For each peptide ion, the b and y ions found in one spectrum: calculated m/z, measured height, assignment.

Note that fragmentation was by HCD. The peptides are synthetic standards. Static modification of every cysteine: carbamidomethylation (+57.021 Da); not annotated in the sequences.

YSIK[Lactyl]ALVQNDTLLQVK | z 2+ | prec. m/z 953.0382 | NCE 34
```text
(147.113,77) "y1"
(246.181,64) "y2"
(251.103,68) "b2"
(364.187,25) "b3"
(374.240,56) "y3"
(487.324,94) "y4"
(564.303,31) "b4"
(600.408,35) "y5"
(635.340,26) "b5"
(701.456,45) "y6"
(748.424,11) "b6"
(766.422,11) "b13²⁺"
(816.483,29) "y7"
(930.525,52) "y8"
(1058.584,67) "y9"
(1157.652,100) "y10"
(1270.737,76) "y11"
(1341.774,79) "y12"
(1541.890,19) "y13"
```

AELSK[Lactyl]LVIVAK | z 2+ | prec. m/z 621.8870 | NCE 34
```text
(147.113,23) "y1"
(201.087,100) "b2"
(218.150,38) "y2"
(314.171,13) "b3"
(317.218,35) "y3"
(401.203,5) "b4"
(421.789,5) "y7²⁺"
(430.302,35) "y4"
(465.305,6) "y8²⁺"
(521.847,6) "y9²⁺"
(529.371,27) "y5"
(601.319,2) "b5"
(642.455,49) "y6"
(714.403,3) "b6"
(813.472,2) "b7"
(842.571,33) "y7"
(929.603,75) "y8"
(1042.687,33) "y9"
```

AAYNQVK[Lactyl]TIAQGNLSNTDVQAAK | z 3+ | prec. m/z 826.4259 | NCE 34
```text
(143.081,9) "b2"
(147.113,43) "y1"
(218.150,17) "y2"
(289.187,15) "y3"
(417.246,50) "y4"
(420.188,14) "b4"
(424.219,11) "b7²⁺"
(516.314,13) "y5"
(647.315,10) "b6"
(732.389,14) "y7"
(846.432,34) "y8"
(847.431,31) "b7"
(933.464,100) "y9"
(948.479,14) "b8"
(1029.545,66) "y19²⁺"
(1046.548,28) "y10"
(1160.591,12) "y11"
(1217.612,36) "y12"
```

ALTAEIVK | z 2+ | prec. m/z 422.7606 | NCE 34
```text
(147.113,34) "y1"
(185.128,32) "b2"
(246.181,49) "y2"
(286.176,5) "b3"
(357.213,1) "b4"
(359.265,23) "y3"
(488.308,24) "y4"
(559.345,31) "y5"
(660.393,100) "y6"
(773.477,4) "y7"
```

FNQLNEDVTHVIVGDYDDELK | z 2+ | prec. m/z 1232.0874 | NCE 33
```text
(147.113,66) "y1"
(260.197,81) "y2"
(262.119,48) "b2"
(389.239,24) "y3"
(390.177,85) "b3"
(504.266,76) "y4"
(782.357,66) "y6"
(954.405,100) "y8"
(960.442,21) "b8"
(1053.474,97) "y9"
(1166.558,93) "y10"
(1198.549,37) "b10"
(1265.626,63) "y11"
(1297.617,74) "b11"
(1402.685,59) "y12"
(1410.701,23) "b12"
(1503.733,36) "y13"
(1509.770,37) "b13"
(1960.913,25) "y17"
```

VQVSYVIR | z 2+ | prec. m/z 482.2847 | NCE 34
```text
(175.119,48) "y1"
(228.134,42) "b2"
(288.203,8) "y2"
(387.271,10) "y3"
(550.335,10) "y4"
(637.367,46) "y5"
(736.435,100) "y6"
(789.451,4) "b7"
(864.494,10) "y7"
```

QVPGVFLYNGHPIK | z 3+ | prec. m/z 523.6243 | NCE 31
```text
(147.113,100) "y1"
(228.134,37) "b2"
(260.197,16) "y2"
(325.187,17) "b3"
(333.190,11) "y6²⁺"
(357.250,94) "y3"
(382.208,4) "b4"
(414.722,13) "y7²⁺"
(481.277,11) "b5"
(494.309,5) "y4"
(544.798,13) "y9²⁺"
(551.330,15) "y5"
(622.843,6) "y11²⁺"
(628.345,2) "b6"
(655.338,7) "b12²⁺"
(665.373,37) "y6"
(671.369,26) "y12²⁺"
(711.880,3) "b13²⁺"
(741.429,3) "b7"
(828.436,84) "y7"
(941.520,31) "y8"
(1088.589,21) "y9"
(1187.657,2) "y10"
```

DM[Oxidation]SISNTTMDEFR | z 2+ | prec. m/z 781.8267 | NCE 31
```text
(175.119,25) "y1"
(263.070,85) "b2"
(322.187,21) "y2"
(350.102,50) "b3"
(451.230,28) "y3"
(463.186,4) "b4"
(550.218,8) "b5"
(566.257,13) "y4"
(607.280,1) "y10²⁺"
(650.796,1) "y11²⁺"
(664.261,1) "b6"
(697.297,6) "y5"
(765.308,4) "b7"
(798.345,21) "y6"
(899.393,22) "y7"
(997.396,5) "b9"
(1013.436,33) "y8"
(1100.468,100) "y9"
(1213.552,15) "y10"
(1300.584,35) "y11"
(1388.534,1) "b12"
```

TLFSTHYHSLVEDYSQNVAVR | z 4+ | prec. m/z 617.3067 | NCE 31
```text
(175.119,37) "y1"
(215.139,60) "b2"
(222.650,1) "y4²⁺"
(274.187,14) "y2"
(279.672,2) "y5²⁺"
(343.701,3) "y6²⁺"
(344.177,1) "b6²⁺"
(345.224,100) "y3"
(362.207,2) "b3"
(387.217,6) "y7²⁺"
(444.293,55) "y4"
(449.239,1) "b4"
(494.238,9) "b8²⁺"
(510.912,1) "b13³⁺"
(537.754,13) "b9²⁺"
(558.336,85) "y5"
(594.296,18) "b10²⁺"
(643.830,17) "b11²⁺"
(674.978,3) "b17³⁺"
(686.394,24) "y6"
(702.340,1) "y18³⁺"
(708.351,7) "b12²⁺"
(740.376,1) "y13²⁺"
(765.865,83) "b13²⁺"
(773.426,25) "y7"
(847.396,8) "b14²⁺"
(850.409,8) "b7"
(890.912,13) "b15²⁺"
(936.490,1) "y8"
(987.468,11) "b8"
(1011.963,4) "b17²⁺"
(1051.517,1) "y9"
(1074.500,5) "b9"
(1126.540,1) "y19²⁺"
(1187.584,4) "b10"
(1286.653,4) "b11"
(1415.695,3) "b12"
(1530.722,1) "b13"
```

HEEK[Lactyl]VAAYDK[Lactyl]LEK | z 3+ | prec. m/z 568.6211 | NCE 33
```text
(147.113,17) "y1"
(267.109,31) "b2"
(276.155,12) "y2"
(298.637,43) "b4²⁺"
(348.172,11) "b5²⁺"
(383.690,9) "b6²⁺"
(389.239,15) "y3"
(396.151,18) "b3"
(419.209,2) "b7²⁺"
(434.227,10) "y6²⁺"
(505.264,1) "y8²⁺"
(589.356,28) "y4"
(596.267,100) "b4"
(695.336,67) "b5"
(704.383,43) "y5"
(766.373,34) "b6"
(837.410,17) "b7"
(867.446,72) "y6"
(938.483,69) "y7"
(1000.473,2) "b8"
(1009.520,40) "y8"
(1108.589,3) "y9"
```